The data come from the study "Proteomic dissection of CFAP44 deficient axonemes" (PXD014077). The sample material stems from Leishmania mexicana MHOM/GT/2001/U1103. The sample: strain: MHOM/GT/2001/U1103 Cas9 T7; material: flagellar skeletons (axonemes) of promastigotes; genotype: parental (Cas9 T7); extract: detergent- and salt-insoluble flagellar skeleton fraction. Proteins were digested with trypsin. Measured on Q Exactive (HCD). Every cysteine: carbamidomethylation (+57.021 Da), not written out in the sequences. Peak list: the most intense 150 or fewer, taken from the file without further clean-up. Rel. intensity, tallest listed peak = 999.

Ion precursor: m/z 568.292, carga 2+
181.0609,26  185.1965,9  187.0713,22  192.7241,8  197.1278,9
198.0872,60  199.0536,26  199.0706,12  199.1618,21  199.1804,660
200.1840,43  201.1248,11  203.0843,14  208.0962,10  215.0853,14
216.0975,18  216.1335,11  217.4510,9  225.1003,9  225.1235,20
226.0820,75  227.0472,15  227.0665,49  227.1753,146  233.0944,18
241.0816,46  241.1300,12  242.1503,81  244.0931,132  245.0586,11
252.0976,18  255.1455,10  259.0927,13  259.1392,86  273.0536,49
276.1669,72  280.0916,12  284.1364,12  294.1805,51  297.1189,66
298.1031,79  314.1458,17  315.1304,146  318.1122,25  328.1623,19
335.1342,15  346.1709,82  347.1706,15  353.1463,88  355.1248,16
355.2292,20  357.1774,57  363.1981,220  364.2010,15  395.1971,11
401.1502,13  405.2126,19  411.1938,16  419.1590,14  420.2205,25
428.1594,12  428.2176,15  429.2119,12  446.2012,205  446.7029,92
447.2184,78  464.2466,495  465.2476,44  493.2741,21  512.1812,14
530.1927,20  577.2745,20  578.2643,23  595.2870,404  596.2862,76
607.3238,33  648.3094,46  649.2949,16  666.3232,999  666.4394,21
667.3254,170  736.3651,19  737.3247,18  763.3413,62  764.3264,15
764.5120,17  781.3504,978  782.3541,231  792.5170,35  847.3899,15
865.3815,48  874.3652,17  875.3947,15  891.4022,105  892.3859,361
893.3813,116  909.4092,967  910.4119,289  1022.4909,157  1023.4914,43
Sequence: LLQDAMTSTR - 99%
Theoretical neutral mass: 1134.5703 Da
Protein match: Cilia- and flagella-associated protein 206 (LMXM_36_6030, E9AU38)
Position in protein: 463-472
Stretches of unproven order: T9-R10
Assignments: int(DA) (187.0713); a2 (199.1804); a2 iso1 (200.1840); int(AM) (203.0843); int(MT-H2O) (215.0853); int(QD-CO) (216.0975); b2 (227.1753); int(MT) (233.0944); int(LQ) (242.1503); int(QD) (244.0931); y2-NH3 (259.1392); y2 (276.1669); int(QDA) (315.1304); int(DAM) (318.1122); y3-NH3 (346.1709); y3-NH3 iso1 (347.1706); int(LQD) (357.1774); y3 (363.1981); y3 iso1 (364.2010); int(DAMT) (419.1590); y8-H2O^2 (446.2012); y8-H2O^2 iso1 (446.7029); y4-NH3 (447.2184); y4 (464.2466); y4 iso1 (465.2476); y5-H2O (577.2745); y5-NH3 (578.2643); y5 (595.2870); y5 iso1 (596.2862); y6-H2O (648.3094); y6-NH3 (649.2949); y6 (666.3232); y6 iso1 (667.3254); y7-H2O (763.3413); y7-NH3 (764.3264); y7 (781.3504); y7 iso1 (782.3541); y8-H2O (891.4022); y8-NH3 (892.3859); y8-NH3 iso1 (893.3813); y8 (909.4092); y8 iso1 (910.4119); y9 (1022.4909); y9 iso1 (1023.4914)